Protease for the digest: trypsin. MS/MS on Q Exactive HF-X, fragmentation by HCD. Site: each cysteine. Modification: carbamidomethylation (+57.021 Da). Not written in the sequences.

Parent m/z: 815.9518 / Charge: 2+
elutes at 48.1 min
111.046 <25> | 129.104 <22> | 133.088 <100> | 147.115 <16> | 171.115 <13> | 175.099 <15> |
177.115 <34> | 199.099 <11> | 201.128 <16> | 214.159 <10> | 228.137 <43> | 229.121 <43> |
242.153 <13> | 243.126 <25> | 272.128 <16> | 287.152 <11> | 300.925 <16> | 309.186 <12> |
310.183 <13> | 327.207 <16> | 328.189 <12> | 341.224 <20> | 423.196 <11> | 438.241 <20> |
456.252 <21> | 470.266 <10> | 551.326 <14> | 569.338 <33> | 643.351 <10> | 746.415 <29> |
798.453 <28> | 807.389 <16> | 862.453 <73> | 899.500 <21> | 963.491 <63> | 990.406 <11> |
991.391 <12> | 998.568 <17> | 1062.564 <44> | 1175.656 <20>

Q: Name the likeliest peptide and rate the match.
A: EVVQLVTPGTAIEM(+15.99)K
Certainty: very high, 99%

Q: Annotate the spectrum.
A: 147.115 y1; 423.196 y3; 862.453 y8; 963.491 y9; 1062.564 y10; 1175.656 y11; 229.121 b2; 328.189 b3; 456.252 b4; 569.338 b5; 129.104 y1-H2O; 899.500 y9-CH4SO; 998.568 y10-CH4SO; 643.351 y12-H2O++; 310.183 b3-H2O; 438.241 b4-H2O; 551.326 b5-H2O; 201.128 a2; 327.207 internal VVQ; 341.224 internal VQL

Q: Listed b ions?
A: b2, b3, b4 and b5.

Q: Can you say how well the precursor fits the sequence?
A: The calculated value is m/z 815.9397, and the resulting error is +14.9 ppm.